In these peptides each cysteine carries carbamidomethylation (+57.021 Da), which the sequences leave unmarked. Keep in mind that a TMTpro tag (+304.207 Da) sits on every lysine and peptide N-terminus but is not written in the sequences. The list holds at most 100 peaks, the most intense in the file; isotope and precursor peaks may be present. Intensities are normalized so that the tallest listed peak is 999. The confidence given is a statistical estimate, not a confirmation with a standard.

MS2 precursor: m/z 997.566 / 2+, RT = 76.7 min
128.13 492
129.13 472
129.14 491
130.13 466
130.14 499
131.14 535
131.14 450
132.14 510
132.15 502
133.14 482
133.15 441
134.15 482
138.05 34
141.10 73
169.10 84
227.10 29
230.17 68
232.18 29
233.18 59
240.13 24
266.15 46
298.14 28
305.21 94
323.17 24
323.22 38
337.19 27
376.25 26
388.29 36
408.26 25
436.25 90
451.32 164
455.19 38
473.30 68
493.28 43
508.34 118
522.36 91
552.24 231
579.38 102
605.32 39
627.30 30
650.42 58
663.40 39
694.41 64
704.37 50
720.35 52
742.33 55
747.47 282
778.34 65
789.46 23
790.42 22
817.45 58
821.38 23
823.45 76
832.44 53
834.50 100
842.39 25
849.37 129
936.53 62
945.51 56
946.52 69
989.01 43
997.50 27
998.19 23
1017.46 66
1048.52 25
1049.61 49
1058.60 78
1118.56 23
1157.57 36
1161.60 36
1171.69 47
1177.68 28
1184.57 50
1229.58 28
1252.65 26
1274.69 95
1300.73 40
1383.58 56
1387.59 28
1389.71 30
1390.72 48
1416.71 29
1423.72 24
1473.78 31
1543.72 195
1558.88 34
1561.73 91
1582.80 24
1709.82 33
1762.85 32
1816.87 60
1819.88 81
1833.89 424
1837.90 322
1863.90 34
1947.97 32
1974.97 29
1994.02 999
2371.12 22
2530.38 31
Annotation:
mz,ion
128.13,tag reporter
129.13,tag reporter
129.14,tag reporter
130.13,tag reporter
130.14,tag reporter
131.14,tag reporter
131.14,tag reporter
132.14,tag reporter
132.15,tag reporter
133.14,tag reporter
133.15,tag reporter
134.15,tag reporter
305.21,intact tag
408.26,a1
436.25,b1
451.32,y1
493.28,b2
522.36,y2
694.41,y4
704.37,b4
789.46,a5
817.45,b5
823.45,y5
936.53,y6
945.51,b6
1049.61,y7
1058.60,b7
1171.69,b8
1177.68,y8
1300.73,b9
1558.88,y12
ID: MGPNLQLIEGDAK (very high)
PTMs: only the fixed ones; Molecular formula: C75[13C]14H150N18[15N]4O26S; Share of listed intensity explained: 57%; Bond coverage: 10 of 12; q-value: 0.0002; Species: Rattus norvegicus; Neutral mass: 1993.117 Da; Residues whose order the peaks leave open: P3-N4, G10-D11

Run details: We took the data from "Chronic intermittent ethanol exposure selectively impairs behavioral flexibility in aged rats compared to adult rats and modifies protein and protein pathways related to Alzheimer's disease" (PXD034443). The origin of the sample is Rattus norvegicus. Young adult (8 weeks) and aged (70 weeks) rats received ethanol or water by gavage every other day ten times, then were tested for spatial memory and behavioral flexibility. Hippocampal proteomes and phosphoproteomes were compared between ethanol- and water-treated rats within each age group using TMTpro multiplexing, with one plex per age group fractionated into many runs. Experimental condition: material: hippocampus; time: aged (70 weeks old at start); tmt mix: ethanol gavage and water gavage rats; fraction: 17. Digestion was done with trypsin. MS instrument: Q Exactive HF.